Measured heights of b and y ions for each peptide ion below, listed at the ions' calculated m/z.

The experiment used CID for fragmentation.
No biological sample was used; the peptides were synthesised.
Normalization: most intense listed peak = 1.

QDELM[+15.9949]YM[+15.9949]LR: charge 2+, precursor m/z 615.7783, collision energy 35
- 598.302 (1.00) <y4+>
- 745.337 (0.51) <y5+>
- 435.238 (0.26) <y3+>
- 288.203 (0.14) <y2+>
- 429.714 (0.14) <y6++>
- 858.421 (0.14) <y6+>
- 987.464 (0.11) <y7+>
- 373.135 (0.08) <b3+>
- 244.093 (0.04) <b2+>
- 486.219 (0.03) <b4+>
- 633.255 (0.03) <b5+>
- 943.354 (0.03) <b7+>
- 175.119 (0.02) <y1+>
- 494.236 (0.02) <y7++>
- 796.318 (0.02) <b6+>
- 1056.438 (0.02) <b8+>
- 1102.491 (0.02) <y8+>
- 551.749 (0.01) <y8++>

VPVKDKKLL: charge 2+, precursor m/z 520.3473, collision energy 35
- 470.813 (1.00) <y8++>
- 454.800 (0.40) <b8++>
- 501.376 (0.19) <y4+>
- 398.258 (0.12) <b7++>
- 744.498 (0.12) <y6+>
- 843.566 (0.12) <y7+>
- 422.287 (0.11) <y7++>
- 795.509 (0.11) <b7+>
- 616.403 (0.10) <y5+>
- 539.319 (0.09) <b5+>
- 667.414 (0.08) <b6+>
- 245.186 (0.07) <y2+>
- 197.128 (0.06) <b2+>
- 373.281 (0.06) <y3+>
- 424.292 (0.05) <b4+>
- 296.197 (0.04) <b3+>
- 940.619 (0.03) <y8+>
- 372.753 (0.02) <y6++>
- 908.593 (0.01) <b8+>

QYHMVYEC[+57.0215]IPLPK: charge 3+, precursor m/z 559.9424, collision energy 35
- 454.302 (1.00) <y4+>
- 727.417 (0.48) <y6+>
- 510.265 (0.47) <y8++>
- 476.205 (0.36) <b7++>
- 612.762 (0.35) <b9++>
- 659.297 (0.26) <b5+>
- 567.386 (0.23) <y5+>
- 717.831 (0.22) <b11++>
- 244.166 (0.21) <y2+>
- 429.188 (0.20) <b3+>
- 775.381 (0.20) <y12++>
- 364.212 (0.19) <y6++>
- 856.460 (0.17) <y7+>
- 284.197 (0.14) <y5++>
- 1019.523 (0.13) <y8+>
- 661.289 (0.12) <b10++>
- 822.360 (0.11) <b6+>
- 411.684 (0.10) <b6++>
- 357.250 (0.09) <y3+>
- 951.403 (0.07) <b7+>
- 227.655 (0.06) <y4++>
- 330.152 (0.06) <b5++>
- 1111.434 (0.06) <b8+>
- 766.357 (0.04) <b12++>
- 625.320 (0.03) <y10++>
- 693.849 (0.03) <y11++>
- 1224.518 (0.02) <b9+>
- 280.618 (0.01) <b4++>

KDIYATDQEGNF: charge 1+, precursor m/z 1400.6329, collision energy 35
- 807.388 (1.00) <b7+>
- 1064.490 (0.51) <b9+>
- 1235.554 (0.36) <b11+>
- 692.361 (0.30) <b6+>
- 935.447 (0.26) <b8+>
- 591.314 (0.19) <b5+>
- 881.364 (0.17) <y8+>
- 1121.511 (0.15) <b10+>
- 1044.427 (0.11) <y9+>
- 709.279 (0.09) <y6+>
- 810.326 (0.09) <y7+>
- 520.277 (0.06) <b4+>
- 594.252 (0.06) <y5+>
- 1157.511 (0.06) <y10+>
- 466.193 (0.04) <y4+>

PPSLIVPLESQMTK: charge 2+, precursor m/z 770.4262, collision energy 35
- 933.471 (1.00) <y8+>
- 607.381 (0.45) <b6+>
- 1032.539 (0.45) <y9+>
- 508.313 (0.29) <b5+>
- 1033.593 (0.17) <b10+>
- 1145.623 (0.16) <y10+>
- 594.292 (0.14) <y5+>
- 395.229 (0.12) <b4+>
- 946.561 (0.12) <b9+>
- 721.900 (0.10) <y13++>
- 1345.740 (0.07) <y12+>
- 817.518 (0.05) <b8+>
- 1161.651 (0.05) <b11+>
- 1258.708 (0.05) <y11+>
- 1292.692 (0.05) <b12+>
- 282.145 (0.04) <b3+>
- 723.334 (0.04) <y6+>
- 1442.792 (0.04) <y13+>
- 379.201 (0.03) <y3+>
- 248.160 (0.02) <y2+>
- 507.260 (0.02) <y4+>
- 836.418 (0.02) <y7+>
- 1393.740 (0.02) <b13+>
- 516.773 (0.01) <y9++>

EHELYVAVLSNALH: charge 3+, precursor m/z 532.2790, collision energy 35
- 471.240 (1.00) <b8++>
- 541.273 (0.90) <y5+>
- 654.357 (0.49) <y6+>
- 941.473 (0.32) <b8+>
- 842.404 (0.30) <b7+>
- 454.241 (0.26) <y4+>
- 571.298 (0.24) <b10++>
- 421.706 (0.19) <b7++>
- 327.682 (0.13) <y6++>
- 462.269 (0.12) <y9++>
- 753.425 (0.11) <y7+>
- 377.216 (0.10) <y7++>
- 672.299 (0.10) <b5+>
- 720.380 (0.09) <b13++>
- 771.367 (0.09) <b6+>
- 824.462 (0.09) <y8+>
- 412.735 (0.08) <y8++>
- 663.838 (0.08) <b12++>
- 664.864 (0.07) <y12++>
- 923.531 (0.05) <y9+>
- 269.161 (0.04) <y2+>
- 340.198 (0.04) <y3+>
- 386.187 (0.03) <b6++>
- 543.801 (0.03) <y10++>
- 509.235 (0.02) <b4+>
- 600.343 (0.02) <y11++>
- 628.320 (0.02) <b11++>

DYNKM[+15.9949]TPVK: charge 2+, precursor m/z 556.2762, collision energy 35
- 498.763 (1.00) <y8++>
- 417.231 (0.56) <y7++>
- 521.235 (0.34) <b4+>
- 591.317 (0.32) <y5+>
- 833.455 (0.27) <y7+>
- 719.412 (0.26) <y6+>
- 343.234 (0.16) <y3+>
- 769.319 (0.16) <b6+>
- 965.440 (0.15) <b8+>
- 444.282 (0.13) <y4+>
- 279.098 (0.10) <b2+>
- 385.163 (0.06) <b6++>
- 393.140 (0.05) <b3+>
- 668.271 (0.05) <b5+>
- 360.210 (0.03) <y6++>
- 483.223 (0.03) <b8++>
- 261.121 (0.02) <b4++>